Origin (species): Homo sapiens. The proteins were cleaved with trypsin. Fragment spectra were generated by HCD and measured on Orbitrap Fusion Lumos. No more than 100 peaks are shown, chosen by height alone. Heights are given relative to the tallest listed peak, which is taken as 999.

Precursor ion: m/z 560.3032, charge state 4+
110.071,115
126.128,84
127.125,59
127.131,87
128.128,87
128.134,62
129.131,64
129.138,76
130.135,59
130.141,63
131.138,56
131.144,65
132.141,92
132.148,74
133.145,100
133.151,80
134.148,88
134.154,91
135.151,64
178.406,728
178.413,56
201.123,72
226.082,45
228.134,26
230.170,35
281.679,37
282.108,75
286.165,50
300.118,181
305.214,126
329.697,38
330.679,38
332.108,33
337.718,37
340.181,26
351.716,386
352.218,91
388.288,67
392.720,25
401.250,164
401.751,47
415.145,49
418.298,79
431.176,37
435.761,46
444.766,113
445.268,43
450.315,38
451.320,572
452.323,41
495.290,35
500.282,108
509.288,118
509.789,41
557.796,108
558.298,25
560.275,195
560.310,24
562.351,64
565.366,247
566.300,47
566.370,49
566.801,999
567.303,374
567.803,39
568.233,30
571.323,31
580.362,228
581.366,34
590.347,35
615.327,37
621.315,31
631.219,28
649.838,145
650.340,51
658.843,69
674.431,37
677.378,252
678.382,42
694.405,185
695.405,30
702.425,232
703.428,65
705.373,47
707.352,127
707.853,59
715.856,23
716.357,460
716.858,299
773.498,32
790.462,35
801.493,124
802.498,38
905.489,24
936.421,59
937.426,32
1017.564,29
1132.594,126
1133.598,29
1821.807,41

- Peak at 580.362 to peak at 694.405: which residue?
  Here the gap is 114.043, a match for asparagine (N) with its residue mass of 114.043.

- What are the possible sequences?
  [+304.2071]-LFHVSEDPSDLNEK[+304.2071]
Confidence: firm, 99%

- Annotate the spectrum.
  451.32 (y1), 580.36 (y2), 694.41 (y3), 418.30 (b1), 565.37 (b2), 702.43 (b3), 351.72 (b3^2), 801.49 (b4), 401.25 (b4^2), 444.77 (b5^2), 1017.56 (b6), 509.29 (b6^2), 1132.59 (b7), 566.80 (b7^2), 615.33 (b8^2), 658.84 (b9^2), 716.36 (b10^2), 562.35 (y2-H2O), 281.68 (y2-H2O^2), 677.38 (y3-NH3), 790.46 (y4-NH3), 905.49 (y5-NH3), 435.76 (b5-H2O^2), 500.28 (b6-H2O^2), 557.80 (b7-H2O^2), 649.84 (b9-H2O^2), 707.35 (b10-H2O^2), 674.43 (a3), 773.50 (a4), 228.13 (int LN), 282.11 (int DPS-H2O), 300.12 (int DPS), 332.11 (int SED), 415.15 (int DPSD), 431.18 (int VSED), 110.07 (immonium H), 305.21 (intact tag), 126.13 (reporter), 127.13 (reporter), 127.13 (reporter), 128.13 (reporter), 128.13 (reporter), 129.13 (reporter), 129.14 (reporter), 130.14 (reporter), 130.14 (reporter), 131.14 (reporter), 131.14 (reporter), 132.14 (reporter), 132.15 (reporter), 133.15 (reporter), 133.15 (reporter), 134.15 (reporter), 134.15 (reporter), 135.15 (reporter), 352.22 (b3^2 13C), 401.75 (b4^2 13C), 445.27 (b5^2 13C), 452.32 (y1 13C), 509.79 (b6^2 13C), 558.30 (b7-H2O^2 13C), 566.37 (b2 13C), 567.30 (b7^2 13C), 567.80 (b7^2 13C2), 581.37 (y2 13C), 650.34 (b9-H2O^2 13C), 678.38 (y3-NH3 13C), 695.41 (y3 13C), 703.43 (b3 13C), 707.85 (b10-H2O^2 13C), 716.86 (b10^2 13C), 802.50 (b4 13C), 1133.60 (b7 13C)

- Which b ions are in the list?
  b1, b2, b3, b4, b5, b6, b7, b8, b9 and b10.

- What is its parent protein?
  Glycogen debranching enzyme (AGL, P35573), residues 1338 to 1351.